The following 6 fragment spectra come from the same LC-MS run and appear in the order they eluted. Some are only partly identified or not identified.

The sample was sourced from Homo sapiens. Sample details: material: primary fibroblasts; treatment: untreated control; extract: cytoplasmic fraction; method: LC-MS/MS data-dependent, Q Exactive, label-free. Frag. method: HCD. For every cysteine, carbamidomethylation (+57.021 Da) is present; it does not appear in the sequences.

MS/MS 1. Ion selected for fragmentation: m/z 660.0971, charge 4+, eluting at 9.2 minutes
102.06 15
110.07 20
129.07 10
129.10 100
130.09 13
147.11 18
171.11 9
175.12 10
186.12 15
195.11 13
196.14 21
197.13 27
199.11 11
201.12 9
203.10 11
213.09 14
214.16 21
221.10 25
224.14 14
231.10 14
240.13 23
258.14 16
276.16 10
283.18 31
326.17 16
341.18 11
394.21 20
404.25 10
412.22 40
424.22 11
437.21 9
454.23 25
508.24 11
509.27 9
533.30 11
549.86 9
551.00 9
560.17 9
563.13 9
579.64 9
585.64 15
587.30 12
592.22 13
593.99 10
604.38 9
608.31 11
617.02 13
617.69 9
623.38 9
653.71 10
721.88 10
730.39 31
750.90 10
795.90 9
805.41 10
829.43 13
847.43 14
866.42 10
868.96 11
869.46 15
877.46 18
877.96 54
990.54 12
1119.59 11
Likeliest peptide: QLTEPGKEPPTPDKEISEKEKEK
Match confidence: very likely
What each peak is:
y1	147.11
y2	276.16
y3	404.25
y4	533.30
y7	877.46
y8	990.54
y9	1119.59
y12(2+)	730.39
y14(2+)	829.43
y15(2+)	877.96
y15(3+)	585.64
y1-H2O	129.10
y1-NH3	130.09
y2-H2O	258.14
y12-NH3(2+)	721.88
y15-H2O(2+)	868.96
b2-H2O	224.14
b3-NH3	326.17
b4-H2O	454.23
b6-H2O	608.31
b8-NH3	866.42
a2	214.16
int. PGK	283.18
int. PDK	341.18
int. EPGK	412.22
int. PPTPD	508.24
int. PGKEP	509.27
immonium E	102.06
y15-H2O(2+) iso1	869.46

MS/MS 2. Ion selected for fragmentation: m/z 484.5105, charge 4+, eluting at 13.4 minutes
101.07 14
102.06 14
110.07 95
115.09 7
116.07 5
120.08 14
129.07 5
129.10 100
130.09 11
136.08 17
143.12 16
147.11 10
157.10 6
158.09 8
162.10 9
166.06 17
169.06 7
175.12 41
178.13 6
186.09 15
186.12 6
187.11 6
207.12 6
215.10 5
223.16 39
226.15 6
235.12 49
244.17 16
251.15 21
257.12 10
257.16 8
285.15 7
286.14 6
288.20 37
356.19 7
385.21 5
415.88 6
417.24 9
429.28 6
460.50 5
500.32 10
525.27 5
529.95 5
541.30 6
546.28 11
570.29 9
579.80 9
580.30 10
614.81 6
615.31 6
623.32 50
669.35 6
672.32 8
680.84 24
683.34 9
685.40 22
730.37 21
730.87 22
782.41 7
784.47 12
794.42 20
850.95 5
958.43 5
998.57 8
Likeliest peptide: PHIKVDSGYRVHEELR
Match confidence: near certain
What each peak is:
y1	175.12
y2	288.20
y3	417.24
y4	546.28
y5	683.34
y6	782.41
y9(2+)	579.80
y10(2+)	623.32
y10(3+)	415.88
y11(2+)	680.84
y12(2+)	730.37
y13(2+)	794.42
y13(3+)	529.95
y14(2+)	850.95
b2	235.12
b10(3+)	385.21
y1-NH3	158.09
y10-NH3(2+)	614.81
y11-NH3(2+)	672.32
a2	207.12
int. VD-CO	187.11
int. VD	215.10
int. HI-CO	223.16
int. HI	251.15
immonium E	102.06
immonium H	110.07
immonium Y	136.08
y9(2+) iso1	580.30
y10-NH3(2+) iso1	615.31
y12(2+) iso1	730.87

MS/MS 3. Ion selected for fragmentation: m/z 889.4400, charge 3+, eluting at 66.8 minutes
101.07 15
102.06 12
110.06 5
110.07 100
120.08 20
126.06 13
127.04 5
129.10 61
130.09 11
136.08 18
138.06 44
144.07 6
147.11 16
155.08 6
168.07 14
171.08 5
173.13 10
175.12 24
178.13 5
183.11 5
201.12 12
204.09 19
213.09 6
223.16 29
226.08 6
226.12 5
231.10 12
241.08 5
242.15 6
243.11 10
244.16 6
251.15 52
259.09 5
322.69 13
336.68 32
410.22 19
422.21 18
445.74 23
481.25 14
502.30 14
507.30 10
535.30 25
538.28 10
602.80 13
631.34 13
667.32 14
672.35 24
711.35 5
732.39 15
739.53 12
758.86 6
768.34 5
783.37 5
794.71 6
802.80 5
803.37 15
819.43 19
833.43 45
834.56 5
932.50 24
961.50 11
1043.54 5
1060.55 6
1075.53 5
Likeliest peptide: HLGNIHFAANEESNAQVTTENQLK at M+1
Match confidence: very likely
What each peak is:
y1	147.11
y4	502.30
y5	631.34
y6	732.39
y7	833.43
y8	932.50
y9	1060.55
b2	251.15
b4	422.21
b5	535.30
b6	672.35
b6(2+)	336.68
b7	819.43
b7(2+)	410.22
b8(2+)	445.74
b9	961.50
b9(2+)	481.25
b10(2+)	538.28
b11(2+)	602.80
b12(2+)	667.32
b15(2+)	803.37
y1-H2O	129.10
y1-NH3	130.09
y9-NH3	1043.54
b14-H2O(2+)	758.86
a2	223.16
a5	507.30
int. VT-CO	173.13
int. VT-H2O	183.11
int. VT	201.12
int. TE-H2O	213.09
int. TE	231.10
int. EE-H2O	241.08
int. QL	242.15
int. NQ	243.11
int. EE	259.09
immonium Q	101.07
immonium E	102.06
immonium H	110.07
immonium F	120.08

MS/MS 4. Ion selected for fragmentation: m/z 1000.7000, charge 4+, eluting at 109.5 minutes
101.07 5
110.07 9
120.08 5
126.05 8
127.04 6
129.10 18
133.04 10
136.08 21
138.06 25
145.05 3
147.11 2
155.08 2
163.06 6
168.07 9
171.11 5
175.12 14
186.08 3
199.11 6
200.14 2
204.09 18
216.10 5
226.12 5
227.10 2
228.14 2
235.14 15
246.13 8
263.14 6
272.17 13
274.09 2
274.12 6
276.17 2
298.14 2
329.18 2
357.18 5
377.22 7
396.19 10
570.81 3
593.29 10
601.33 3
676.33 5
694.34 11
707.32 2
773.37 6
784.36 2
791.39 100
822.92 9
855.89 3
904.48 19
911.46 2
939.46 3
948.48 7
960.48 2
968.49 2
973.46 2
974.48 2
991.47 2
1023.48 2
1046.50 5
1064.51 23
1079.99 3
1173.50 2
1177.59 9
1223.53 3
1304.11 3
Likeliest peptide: HMKVYDKEAQQGSNSCQLNN(+0.98)GGCSQLCLPTSETTR
Match confidence: toss-up
Other possibilities: HMKVYDKEAQQGSN(+0.98)SCQLNNGGCSQLCLPTSETTR, long shot; HMKVYDKEAQQGSNSCQLN(+0.98)NGGCSQLCLPTSETTR, long shot; HMKVYDKEAQQ(+0.98)GSNSCQLNNGGCSQLCLPTSETTR, long shot
The doubt is over which residue is modified.
What each peak is (top candidate):
y1	175.12
y2	276.17
y3	377.22
y5	593.29
y6	694.34
y7	791.39
y7(2+)	396.19
y8	904.48
y9	1064.51
y10	1177.59
b3(2+)	199.11
y6-H2O	676.33
y7-H2O	773.37
y9-H2O	1046.50
int. LN-CO	200.14
int. SQ	216.10
int. LN	228.14
int. VY-CO	235.14
int. LC-CO	246.13
int. VY	263.14
int. LC	274.12
int. KEA	329.18
immonium Q	101.07
immonium H	110.07
immonium C(cam)	133.04
immonium Y	136.08

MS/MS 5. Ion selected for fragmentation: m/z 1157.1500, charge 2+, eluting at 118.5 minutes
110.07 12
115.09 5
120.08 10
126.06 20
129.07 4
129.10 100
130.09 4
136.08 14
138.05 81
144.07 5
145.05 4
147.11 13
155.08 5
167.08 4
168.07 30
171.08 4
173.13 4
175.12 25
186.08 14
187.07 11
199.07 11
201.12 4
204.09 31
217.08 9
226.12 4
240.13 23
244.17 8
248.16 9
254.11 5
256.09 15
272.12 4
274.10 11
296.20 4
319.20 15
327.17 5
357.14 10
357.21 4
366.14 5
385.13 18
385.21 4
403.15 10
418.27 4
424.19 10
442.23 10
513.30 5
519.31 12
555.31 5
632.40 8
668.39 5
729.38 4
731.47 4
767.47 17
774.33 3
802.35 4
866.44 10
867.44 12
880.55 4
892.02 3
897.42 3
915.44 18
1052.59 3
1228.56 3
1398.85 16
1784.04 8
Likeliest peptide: ADSEKPSSIPTDKLLVITVATK
Match confidence: near certain
What each peak is:
y1	147.11
y2	248.16
y3	319.20
y4	418.27
y5	519.31
y6	632.40
y7	731.47
y13	1398.85
y17(2+)	892.02
b2	187.07
b3	274.10
b4	403.15
b8	802.35
b9	915.44
b12	1228.56
y1-H2O	129.10
y1-NH3	130.09
b3-H2O	256.09
b4-H2O	385.13
b9-H2O	897.42
int. PSS-H2O	254.11
int. PSS	272.12
int. DKL	357.21
int. PSSI	385.21
int. SEKP	442.23
int. PTDKL	555.31
int. PTDKLL	668.39

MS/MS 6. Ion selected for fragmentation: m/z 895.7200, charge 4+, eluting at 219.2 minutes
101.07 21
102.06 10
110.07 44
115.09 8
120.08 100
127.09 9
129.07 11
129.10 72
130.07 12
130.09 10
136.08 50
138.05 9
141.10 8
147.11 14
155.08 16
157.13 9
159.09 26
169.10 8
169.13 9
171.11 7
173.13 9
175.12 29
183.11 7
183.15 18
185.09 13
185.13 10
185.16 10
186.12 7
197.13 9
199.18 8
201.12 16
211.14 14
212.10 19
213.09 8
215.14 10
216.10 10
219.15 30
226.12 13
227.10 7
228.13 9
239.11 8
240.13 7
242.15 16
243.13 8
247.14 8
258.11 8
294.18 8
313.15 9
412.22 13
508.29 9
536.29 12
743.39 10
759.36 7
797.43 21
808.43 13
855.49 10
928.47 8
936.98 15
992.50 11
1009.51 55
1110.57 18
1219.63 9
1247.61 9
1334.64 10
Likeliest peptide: VFPGGPGGLGSKPSQVLQPLWAASHTPDFFGSALR at M+1
Match confidence: toss-up
What each peak is:
y1	175.12
y7	797.43
y9	1009.51
y10	1110.57
y11	1247.61
y12	1334.64
y17(2+)	936.98
b2	247.14
y9-NH3	992.50
y17-NH3(2+)	928.47
a2	219.15
int. PGG	212.10
int. GSA	216.10
int. GGL	228.13
int. PSQ	313.15
int. PSQV	412.22
immonium Q	101.07
immonium H	110.07
immonium F	120.08
immonium W	159.09